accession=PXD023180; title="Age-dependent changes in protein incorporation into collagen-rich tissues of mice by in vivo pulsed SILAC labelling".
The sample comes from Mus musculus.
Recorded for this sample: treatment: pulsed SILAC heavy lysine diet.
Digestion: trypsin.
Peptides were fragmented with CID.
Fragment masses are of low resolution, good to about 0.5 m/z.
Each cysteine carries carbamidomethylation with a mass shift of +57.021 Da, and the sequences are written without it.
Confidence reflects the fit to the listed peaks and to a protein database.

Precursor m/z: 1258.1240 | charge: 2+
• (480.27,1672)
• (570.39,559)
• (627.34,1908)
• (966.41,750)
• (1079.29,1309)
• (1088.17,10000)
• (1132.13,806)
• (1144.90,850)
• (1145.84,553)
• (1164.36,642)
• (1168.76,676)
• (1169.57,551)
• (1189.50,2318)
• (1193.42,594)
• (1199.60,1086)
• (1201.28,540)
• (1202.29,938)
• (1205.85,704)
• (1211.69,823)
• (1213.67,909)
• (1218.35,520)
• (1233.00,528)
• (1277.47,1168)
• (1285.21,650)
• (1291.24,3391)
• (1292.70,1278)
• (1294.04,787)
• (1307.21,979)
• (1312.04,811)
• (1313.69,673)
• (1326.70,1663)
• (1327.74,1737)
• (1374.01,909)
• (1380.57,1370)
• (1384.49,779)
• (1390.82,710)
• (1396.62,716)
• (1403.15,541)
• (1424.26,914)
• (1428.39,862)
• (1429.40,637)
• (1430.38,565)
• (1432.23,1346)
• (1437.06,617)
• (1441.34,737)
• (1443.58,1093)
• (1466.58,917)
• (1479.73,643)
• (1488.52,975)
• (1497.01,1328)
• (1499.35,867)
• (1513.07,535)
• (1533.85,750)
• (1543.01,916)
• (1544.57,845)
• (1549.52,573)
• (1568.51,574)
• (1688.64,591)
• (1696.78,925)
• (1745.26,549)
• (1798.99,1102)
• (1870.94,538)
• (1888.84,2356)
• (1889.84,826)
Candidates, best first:
1) NIIPFDQM(ox)TIDDLNEIFPETK(+6), 75%
2) NIIP(ox)FDQMTIDDLNEIFPETK(+6), 15%
Organism: Mus musculus
Ions assigned, taking the likeliest candidate: 1088.17 is y18(2+); 1888.84 is b16; 1189.50 is b10; 627.34 is y5; 1327.74 is y11 iso1; 480.27 is y4; 1326.70 is y11; 1798.99 is y15-NH3; 1144.90 is y19(2+); 1889.84 is b16 iso1; 1211.69 is y10; 1201.28 is y20(2+); 1870.94 is b16-H2O